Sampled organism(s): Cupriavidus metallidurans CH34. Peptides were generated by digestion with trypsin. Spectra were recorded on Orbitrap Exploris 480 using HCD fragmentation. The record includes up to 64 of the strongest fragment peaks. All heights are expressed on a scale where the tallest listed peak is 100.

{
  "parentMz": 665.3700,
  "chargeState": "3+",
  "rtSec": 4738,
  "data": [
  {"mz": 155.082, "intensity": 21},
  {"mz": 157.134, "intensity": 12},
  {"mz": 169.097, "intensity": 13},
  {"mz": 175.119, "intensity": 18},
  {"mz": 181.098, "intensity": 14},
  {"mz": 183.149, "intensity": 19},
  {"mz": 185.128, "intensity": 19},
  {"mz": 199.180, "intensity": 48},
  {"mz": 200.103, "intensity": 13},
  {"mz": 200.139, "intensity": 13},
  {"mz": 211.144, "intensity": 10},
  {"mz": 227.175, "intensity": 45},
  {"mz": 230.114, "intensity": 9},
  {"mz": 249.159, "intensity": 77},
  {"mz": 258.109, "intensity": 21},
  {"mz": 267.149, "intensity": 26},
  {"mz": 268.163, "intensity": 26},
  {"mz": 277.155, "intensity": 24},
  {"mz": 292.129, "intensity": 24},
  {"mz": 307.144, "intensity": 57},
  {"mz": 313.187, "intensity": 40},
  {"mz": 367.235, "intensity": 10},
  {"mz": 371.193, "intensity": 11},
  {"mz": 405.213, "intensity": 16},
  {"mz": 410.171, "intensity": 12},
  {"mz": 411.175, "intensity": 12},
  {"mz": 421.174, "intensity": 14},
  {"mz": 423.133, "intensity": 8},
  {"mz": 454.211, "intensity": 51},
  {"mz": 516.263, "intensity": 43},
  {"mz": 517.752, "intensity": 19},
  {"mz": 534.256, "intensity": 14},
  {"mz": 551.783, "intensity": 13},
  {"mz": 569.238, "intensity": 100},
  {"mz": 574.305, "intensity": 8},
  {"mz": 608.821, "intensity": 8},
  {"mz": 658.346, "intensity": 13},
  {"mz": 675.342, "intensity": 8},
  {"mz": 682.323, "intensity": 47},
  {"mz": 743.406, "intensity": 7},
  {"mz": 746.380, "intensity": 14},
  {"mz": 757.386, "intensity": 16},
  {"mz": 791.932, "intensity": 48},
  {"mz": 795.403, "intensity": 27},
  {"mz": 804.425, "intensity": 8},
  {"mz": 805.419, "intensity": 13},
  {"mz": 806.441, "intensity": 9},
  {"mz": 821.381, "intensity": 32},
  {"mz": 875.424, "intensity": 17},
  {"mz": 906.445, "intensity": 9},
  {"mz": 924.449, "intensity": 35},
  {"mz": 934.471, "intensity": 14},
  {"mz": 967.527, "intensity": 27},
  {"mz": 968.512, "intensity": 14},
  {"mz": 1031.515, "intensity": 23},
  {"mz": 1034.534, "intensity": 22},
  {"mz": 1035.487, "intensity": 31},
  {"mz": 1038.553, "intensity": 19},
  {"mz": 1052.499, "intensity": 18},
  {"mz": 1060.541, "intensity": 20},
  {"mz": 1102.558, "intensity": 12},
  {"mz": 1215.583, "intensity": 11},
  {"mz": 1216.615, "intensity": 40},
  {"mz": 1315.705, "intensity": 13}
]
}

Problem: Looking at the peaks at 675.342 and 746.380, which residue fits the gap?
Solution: Taking the difference yields 71.038, in agreement with alanine (A), residue mass 71.037.

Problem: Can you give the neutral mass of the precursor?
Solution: Neutral mass: 1993.088 Da; formula: (m/z − 1.00728) × 3.

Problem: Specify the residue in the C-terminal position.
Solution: It is arginine (R).

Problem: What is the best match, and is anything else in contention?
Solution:
  LAQVPGIVGVK(+57.02)EATGNIDR: probable, 90%

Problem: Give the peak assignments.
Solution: 175.12 = y1, 675.34 = y6, 746.38 = y7, 875.42 = y8, 1060.54 = y9, 608.82 = y11 2+, 1315.71 = y12, 658.35 = y12 2+, 743.41 = y14 2+, 791.93 = y15 2+, 185.13 = b2, 313.19 = b3, 157.13 = a2

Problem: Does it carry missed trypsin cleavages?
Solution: No missed cleavages.

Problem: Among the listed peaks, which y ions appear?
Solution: y1, y6, y7, y8, y9, y11, y12, y14 and y15.